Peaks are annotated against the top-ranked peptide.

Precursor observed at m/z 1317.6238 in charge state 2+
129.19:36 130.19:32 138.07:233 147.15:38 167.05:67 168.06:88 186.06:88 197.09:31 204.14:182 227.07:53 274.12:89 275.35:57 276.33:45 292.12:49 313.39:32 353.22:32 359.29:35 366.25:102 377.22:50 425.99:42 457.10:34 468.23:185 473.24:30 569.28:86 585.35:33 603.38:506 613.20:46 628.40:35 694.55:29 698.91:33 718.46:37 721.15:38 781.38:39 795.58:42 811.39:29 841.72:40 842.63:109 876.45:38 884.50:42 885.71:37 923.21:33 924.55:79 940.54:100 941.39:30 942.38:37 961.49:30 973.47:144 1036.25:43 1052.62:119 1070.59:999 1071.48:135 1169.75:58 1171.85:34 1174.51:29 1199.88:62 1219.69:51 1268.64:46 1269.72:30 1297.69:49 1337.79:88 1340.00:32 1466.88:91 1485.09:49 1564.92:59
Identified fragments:
m/z 147.15: y1
m/z 377.22: y3
m/z 603.38: y5
m/z 718.46: y6
m/z 876.45: y8
m/z 973.47: y9
m/z 1070.59: y10
m/z 1169.75: y11
m/z 1337.79: y13
m/z 940.54: b8
m/z 1297.69: b11
m/z 1564.92: b14
m/z 129.19: y1-H2O
m/z 359.29: y3-H2O
m/z 585.35: y5-H2O
m/z 1052.62: y10-H2O
m/z 197.09: b2-H2O
m/z 353.22: b3-H2O
m/z 569.28: b5-H3PO4
m/z 842.63: b8-H3PO4
m/z 1199.88: b11-H3PO4
m/z 1466.88: b14-H3PO4
m/z 941.39: b8 isotope
m/z 1071.48: y10 isotope
Candidates, best first:
#1 LTRES[Phospho]GTDFPIPAVPPGTDPETEK (0.40)
#2 LT[Phospho]RESGTDFPIPAVPPGTDPETEK (0.35)
#3 LTRESGT[Phospho]DFPIPAVPPGTDPETEK (0.20)
The fragments leave the site open.

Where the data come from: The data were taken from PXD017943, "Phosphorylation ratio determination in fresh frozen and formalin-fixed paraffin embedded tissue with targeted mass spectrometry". Sample: Homo sapiens. Recorded for this sample: material: fresh frozen brain tissue; clinical group: glioblastoma multiforme. Recorded on Orbitrap Fusion Lumos. Fragment m/z values are accurate only to about 0.5.